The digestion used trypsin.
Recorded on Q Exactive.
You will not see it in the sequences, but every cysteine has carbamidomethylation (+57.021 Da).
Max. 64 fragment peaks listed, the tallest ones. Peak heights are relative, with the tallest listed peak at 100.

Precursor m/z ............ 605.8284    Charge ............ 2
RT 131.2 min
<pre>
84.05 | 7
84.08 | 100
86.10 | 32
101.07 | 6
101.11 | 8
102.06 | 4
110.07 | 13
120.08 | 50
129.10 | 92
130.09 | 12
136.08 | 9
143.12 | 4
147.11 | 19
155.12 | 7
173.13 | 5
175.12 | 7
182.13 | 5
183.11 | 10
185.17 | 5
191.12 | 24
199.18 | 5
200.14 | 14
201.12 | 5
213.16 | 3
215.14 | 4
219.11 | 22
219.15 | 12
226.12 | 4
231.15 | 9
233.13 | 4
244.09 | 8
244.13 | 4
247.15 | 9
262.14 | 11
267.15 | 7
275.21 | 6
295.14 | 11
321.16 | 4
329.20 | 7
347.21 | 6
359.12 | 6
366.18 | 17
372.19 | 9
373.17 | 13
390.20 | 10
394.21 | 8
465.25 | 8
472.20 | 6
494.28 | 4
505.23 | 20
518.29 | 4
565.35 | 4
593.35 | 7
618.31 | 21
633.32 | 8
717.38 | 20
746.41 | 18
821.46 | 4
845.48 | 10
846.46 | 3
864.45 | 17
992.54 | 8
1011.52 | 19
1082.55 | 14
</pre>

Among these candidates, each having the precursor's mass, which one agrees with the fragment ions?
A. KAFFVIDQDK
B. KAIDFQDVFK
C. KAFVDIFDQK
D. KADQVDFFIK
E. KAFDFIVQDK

A: KAFFVIDQDK. Count of matched b and y ions: 14 for A, 4 for B, 8 for C, 4 for D and 9 for E.

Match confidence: 99%
Labelled peaks:
- 147.11: y1
- 262.14: y2
- 390.20: y3
- 505.23: y4
- 618.31: y5
- 717.38: y6
- 864.45: y7
- 1011.52: y8
- 1082.55: y9
- 200.14: b2
- 347.21: b3
- 494.28: b4
- 593.35: b5
- 821.46: b7
- 129.10: y1-H2O
- 130.09: y1-NH3
- 244.13: y2-H2O
- 372.19: y3-H2O
- 373.17: y3-NH3
- 182.13: b2-H2O
- 183.11: b2-NH3
- 329.20: b3-H2O
- 101.11: a1
- 565.35: a5
- 185.17: int(VI-CO)
- 191.12: int(AF-CO)
- 213.16: int(VI)
- 219.11: int(AF)
- 219.15: int(FV-CO)
- 244.09: int(DQ)
- 247.15: int(FV)
- 267.15: int(FF-CO)
- 295.14: int(FF)
- 359.12: int(DQD)
- 366.18: int(AFF)
- 394.21: int(FFV)
- 465.25: int(AFFV)
- 472.20: int(IDQD)
- 84.05: imm(Q-NH3)
- 84.08: imm(K-NH3)
- 86.10: imm(L/I)
- 101.07: imm(Q)
- 120.08: imm(F)